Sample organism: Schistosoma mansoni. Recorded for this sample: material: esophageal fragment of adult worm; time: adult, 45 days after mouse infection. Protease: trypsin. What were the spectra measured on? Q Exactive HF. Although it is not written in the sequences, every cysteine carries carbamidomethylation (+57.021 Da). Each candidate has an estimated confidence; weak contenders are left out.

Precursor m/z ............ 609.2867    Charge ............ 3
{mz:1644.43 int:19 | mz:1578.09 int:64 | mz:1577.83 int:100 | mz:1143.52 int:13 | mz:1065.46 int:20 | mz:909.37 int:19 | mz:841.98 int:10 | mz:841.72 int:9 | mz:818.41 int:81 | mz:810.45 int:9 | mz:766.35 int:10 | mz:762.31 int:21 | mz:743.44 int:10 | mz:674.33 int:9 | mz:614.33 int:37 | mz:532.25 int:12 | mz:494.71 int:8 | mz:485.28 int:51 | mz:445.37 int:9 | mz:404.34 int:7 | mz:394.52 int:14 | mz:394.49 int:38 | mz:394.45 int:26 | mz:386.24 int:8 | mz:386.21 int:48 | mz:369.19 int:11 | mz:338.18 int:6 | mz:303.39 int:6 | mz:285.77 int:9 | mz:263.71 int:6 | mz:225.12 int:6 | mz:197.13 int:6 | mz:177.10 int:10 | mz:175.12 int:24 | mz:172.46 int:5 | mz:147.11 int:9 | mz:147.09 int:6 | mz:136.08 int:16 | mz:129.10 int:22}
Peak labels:
y1 +R 175.12
y3 +PN 386.21
y4 +V 485.28
y5 +E 614.33
y7 +GF 818.41
b6 762.31
b7 +F 909.37
b9 +VG 1065.46
y3-17 369.19
internal VP 197.13
internal DYRP 532.25
imm(Y) 136.08
Candidate: N(deam)DYRPDFVGFEVPNR
P(correct): 95%
Modified residues: deamidation on N1 | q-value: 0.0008 | Protein match: Hypoxanthine phosphoribosyltransferase (A0A3Q0KJY0) | Species: Schistosoma mansoni | Observed mass: 1824.838 Da